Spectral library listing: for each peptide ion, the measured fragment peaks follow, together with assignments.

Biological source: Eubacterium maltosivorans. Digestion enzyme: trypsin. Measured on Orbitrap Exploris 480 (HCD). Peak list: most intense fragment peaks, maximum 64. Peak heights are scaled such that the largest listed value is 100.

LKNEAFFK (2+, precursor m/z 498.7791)
- 103.28 / 2.2
- 120.08 / 9.4 (imm F)
- 129.09 / 3.1
- 129.10 / 100.0 (y1-H2O+)
- 129.11 / 2.8
- 130.09 / 5.6 (y1-NH3+)
- 146.51 / 2.2
- 147.11 / 9.4 (y1+)
- 169.86 / 2.1
- 228.13 / 2.7
- 242.19 / 5.8 (b2+)
- 243.13 / 2.7
- 244.09 / 6.5 (internal NE)
- 294.18 / 11.8 (y2+)
- 315.13 / 16.3 (internal NEA)
- 433.72 / 6.1 (y7-NH3++)
- 441.25 / 4.8 (y3+)
- 442.24 / 26.5 (y7++)
- 462.20 / 8.2 (internal NEAF)
- 512.29 / 8.5 (y4+)
- 590.29 / 4.0
- 641.33 / 5.8 (y5+)
- 662.32 / 3.1
- 736.40 / 5.7
- 737.36 / 4.4 (y6-H2O+)
- 738.34 / 4.5 (y6-NH3+)
- 755.21 / 3.7
- 755.37 / 53.3 (y6+)
- 883.47 / 12.0 (y7+)
Probability: 99%

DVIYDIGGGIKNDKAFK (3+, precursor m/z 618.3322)
- 120.08 / 30.6 (imm F)
- 129.10 / 15.0 (y1-H2O+)
- 132.08 / 7.2
- 136.08 / 10.8 (imm Y)
- 143.12 / 11.6
- 147.11 / 13.5 (y1+)
- 175.09 / 32.8
- 187.09 / 6.4
- 187.11 / 98.7 (a2+)
- 215.10 / 50.4 (b2+)
- 249.16 / 17.5
- 294.18 / 8.9 (y2+)
- 306.16 / 14.6
- 328.19 / 10.1 (b3+)
- 334.16 / 11.3
- 350.39 / 6.7
- 365.22 / 10.1 (y3+)
- 392.18 / 19.8 (internal IYD)
- 567.82 / 23.6 (y11++)
- 568.81 / 7.4
- 624.36 / 31.2 (y12++)
- 636.84 / 6.9
- 674.34 / 11.0
- 674.85 / 14.4
- 681.87 / 68.3 (y13++)
- 754.40 / 16.5 (y14-H2O++)
- 759.40 / 23.2
- 763.40 / 100.0 (y14++)
- 819.94 / 56.1 (y15++)
- 831.47 / 15.1
- 1077.61 / 8.8 (y10+)
- 1134.63 / 17.3 (y11+)
- 1247.69 / 7.3 (y12+)
Probability: 99%